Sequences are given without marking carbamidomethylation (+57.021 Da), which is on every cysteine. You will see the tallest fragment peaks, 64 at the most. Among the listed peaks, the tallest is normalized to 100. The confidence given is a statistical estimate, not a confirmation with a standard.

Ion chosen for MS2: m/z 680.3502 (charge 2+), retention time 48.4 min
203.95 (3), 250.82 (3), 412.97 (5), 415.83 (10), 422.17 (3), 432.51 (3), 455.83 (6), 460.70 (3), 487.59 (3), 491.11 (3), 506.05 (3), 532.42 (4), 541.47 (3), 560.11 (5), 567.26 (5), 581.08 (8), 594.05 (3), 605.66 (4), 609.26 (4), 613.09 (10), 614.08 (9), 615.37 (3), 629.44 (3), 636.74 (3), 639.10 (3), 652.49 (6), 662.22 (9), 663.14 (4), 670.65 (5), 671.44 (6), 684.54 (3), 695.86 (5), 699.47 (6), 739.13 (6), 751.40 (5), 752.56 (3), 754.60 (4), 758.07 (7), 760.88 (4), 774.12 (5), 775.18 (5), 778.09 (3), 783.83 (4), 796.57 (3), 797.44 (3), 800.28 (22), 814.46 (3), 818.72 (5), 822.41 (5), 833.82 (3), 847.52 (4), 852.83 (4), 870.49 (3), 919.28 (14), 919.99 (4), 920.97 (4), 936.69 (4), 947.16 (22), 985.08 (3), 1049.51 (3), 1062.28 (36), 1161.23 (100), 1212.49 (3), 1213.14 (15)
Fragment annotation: 800.28 y6 | 947.16 y7 +F | 1062.28 y8 +D | 1161.23 y9 +V | 581.08 y9++ | 412.97 b4 | 560.11 b5 +F | 822.41 b7 +FD | 1213.14 b10 +DYL | 919.28 b8-H2O
Best match: VVVDFFDDYLK, confident
PTMs: none; Monoisotopic mass: 1358.6758 Da; Error: +7.4 ppm; Share of listed intensity explained: 50%; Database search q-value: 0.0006; Protein: DegV family protein with EDD domain (C8U37_103182, A0A2T5IPP2); Residues: 211-221; Species: Trichococcus patagoniensis; Precursor neutral mass: 1358.686 Da

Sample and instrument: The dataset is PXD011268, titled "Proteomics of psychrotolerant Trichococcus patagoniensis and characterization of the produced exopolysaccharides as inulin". Sample origin: Trichococcus patagoniensis. Sample details: strain: DSM 18806T; material: cells; treatment: growth at 0 °C; extract: French press lysate, in-gel tryptic digest; fraction: gel slice d. The protease used was trypsin. Instrument = LTQ Orbitrap; fragmentation = CID. The fragment scans are low resolution (about ±0.5 m/z).